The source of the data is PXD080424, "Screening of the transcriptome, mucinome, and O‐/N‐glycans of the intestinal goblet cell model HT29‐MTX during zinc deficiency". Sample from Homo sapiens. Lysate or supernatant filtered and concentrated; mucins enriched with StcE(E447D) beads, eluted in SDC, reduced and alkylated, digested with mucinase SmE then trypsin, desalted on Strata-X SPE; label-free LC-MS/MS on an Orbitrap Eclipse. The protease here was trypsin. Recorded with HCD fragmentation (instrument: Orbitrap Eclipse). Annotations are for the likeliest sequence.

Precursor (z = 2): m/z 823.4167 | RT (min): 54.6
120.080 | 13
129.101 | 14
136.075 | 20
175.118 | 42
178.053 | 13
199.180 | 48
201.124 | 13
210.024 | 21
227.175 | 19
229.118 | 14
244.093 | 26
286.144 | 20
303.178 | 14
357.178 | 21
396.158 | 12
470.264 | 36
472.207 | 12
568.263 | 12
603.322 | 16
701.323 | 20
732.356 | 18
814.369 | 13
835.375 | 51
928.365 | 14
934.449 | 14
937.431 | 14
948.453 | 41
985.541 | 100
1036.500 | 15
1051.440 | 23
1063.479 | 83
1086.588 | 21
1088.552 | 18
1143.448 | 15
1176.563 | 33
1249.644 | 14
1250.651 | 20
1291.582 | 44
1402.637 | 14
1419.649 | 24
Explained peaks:
175.118 → y1
303.178 → y2
603.322 → y5
732.356 → y6
835.375 → y7
948.453 → y8
1063.479 → y9
1176.563 → y10
1291.582 → y11
1419.649 → y12
227.175 → b2
470.264 → b4
1402.637 → y12-NH3
701.323 → y12-H2O 2+
199.180 → a2
201.124 → DI-CO internal
229.118 → DI internal
244.093 → QD internal
357.178 → IQD internal
Possible peptides:
1. IIQDIDLCENSVQR (prob. 0.99)
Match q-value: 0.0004; Protein: Tumor necrosis factor receptor superfamily member 11B (TNFRSF11B, O00300); Organism: Homo sapiens; Residues the ladder does not order: N10-V12